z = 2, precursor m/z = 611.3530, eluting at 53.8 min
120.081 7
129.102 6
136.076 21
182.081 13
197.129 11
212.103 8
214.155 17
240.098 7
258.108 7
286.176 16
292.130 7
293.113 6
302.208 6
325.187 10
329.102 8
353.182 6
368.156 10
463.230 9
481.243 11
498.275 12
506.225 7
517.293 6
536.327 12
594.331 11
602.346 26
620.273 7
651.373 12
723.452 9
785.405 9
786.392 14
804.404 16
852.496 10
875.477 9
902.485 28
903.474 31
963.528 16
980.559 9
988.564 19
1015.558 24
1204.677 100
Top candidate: QLQEGKHVIGL (very strong)
Theoretical neutral mass: 1220.6877 Da
Precursor mass error: +3.0 ppm
Explained intensity: 33%
Backbone bonds with an ion: 5 of 10
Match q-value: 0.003
Source protein: Transgelin (TAGLN, Q01995)
Protein positions: 167-177
Organism: Homo sapiens
Measured neutral mass: 1220.691 Da
Residues the ladder does not order: Q1-L2, G5-V8, G10-L11
Fragment ions: 214.155 (a2), 302.208 (y3), 353.182 (b3-NH3), 481.243 (b4-H2O), 517.293 (b9^2), 602.346 (precursor-H2O^2), 723.452 (y7), 804.404 (b7-NH3), 852.496 (y8), 902.485 (b8-H2O), 903.474 (b8-NH3), 963.528 (y9-NH3), 980.559 (y9)

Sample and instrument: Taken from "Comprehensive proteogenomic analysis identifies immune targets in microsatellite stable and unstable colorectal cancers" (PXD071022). Species sampled: Homo sapiens. Sample details: material: primary tumor tissue (rectum); clinical group: rectum adenocarcinoma; extract: HLA class I peptides (W6/32 immunoprecipitation). Keep in mind that nobody digested this sample with a protease before measuring it. Spectrometer: Orbitrap Ascend.